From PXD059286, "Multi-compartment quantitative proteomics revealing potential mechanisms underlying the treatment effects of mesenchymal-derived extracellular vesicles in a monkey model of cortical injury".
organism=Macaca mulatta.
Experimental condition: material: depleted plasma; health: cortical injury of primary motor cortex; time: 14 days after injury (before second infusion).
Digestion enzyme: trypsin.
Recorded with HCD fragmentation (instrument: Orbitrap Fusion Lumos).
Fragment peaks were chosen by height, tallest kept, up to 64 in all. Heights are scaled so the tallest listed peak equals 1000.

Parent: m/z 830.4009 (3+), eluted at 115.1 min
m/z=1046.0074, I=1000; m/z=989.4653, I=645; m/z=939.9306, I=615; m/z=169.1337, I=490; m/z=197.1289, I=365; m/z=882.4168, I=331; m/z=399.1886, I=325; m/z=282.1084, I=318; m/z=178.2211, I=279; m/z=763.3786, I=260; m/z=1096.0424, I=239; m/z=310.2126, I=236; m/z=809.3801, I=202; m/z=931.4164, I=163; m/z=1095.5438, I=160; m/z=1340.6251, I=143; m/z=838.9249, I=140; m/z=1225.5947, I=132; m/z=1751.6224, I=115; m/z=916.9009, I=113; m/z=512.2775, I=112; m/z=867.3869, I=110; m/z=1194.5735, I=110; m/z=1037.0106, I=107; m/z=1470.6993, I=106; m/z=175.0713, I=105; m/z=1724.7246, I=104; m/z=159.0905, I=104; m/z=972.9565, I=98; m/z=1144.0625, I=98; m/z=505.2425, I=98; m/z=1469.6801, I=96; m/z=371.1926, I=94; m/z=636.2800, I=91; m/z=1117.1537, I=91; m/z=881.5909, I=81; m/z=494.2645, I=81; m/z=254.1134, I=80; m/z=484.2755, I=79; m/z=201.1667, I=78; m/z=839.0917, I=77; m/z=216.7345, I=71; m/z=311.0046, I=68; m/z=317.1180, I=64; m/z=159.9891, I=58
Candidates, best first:
#1 DSPVLVDFFEDTESYRKQADK 90%
Precursor error: +2.0 ppm | Share of listed intensity explained: 66% | Cleavages seen: 7 of 20 | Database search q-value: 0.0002 | Species: Macaca mulatta | Neutral mass: 2488.181 Da
Ion assignments:
1046.0074	y17²⁺
989.4653	y16²⁺
939.9306	y15²⁺
169.1337	int(PV-CO)
197.1289	int(PV)
882.4168	y14²⁺
399.1886	b4
282.1084	b3-H2O
1096.0424	y18²⁺ iso1
310.2126	int(PVL)
931.4164	y15-NH3²⁺
1095.5438	y18²⁺
512.2775	b5
1037.0106	y17-H2O²⁺
175.0713	a2
1144.0625	y19²⁺
1469.6801	y12
371.1926	a4
494.2645	b5-H2O
484.2755	a5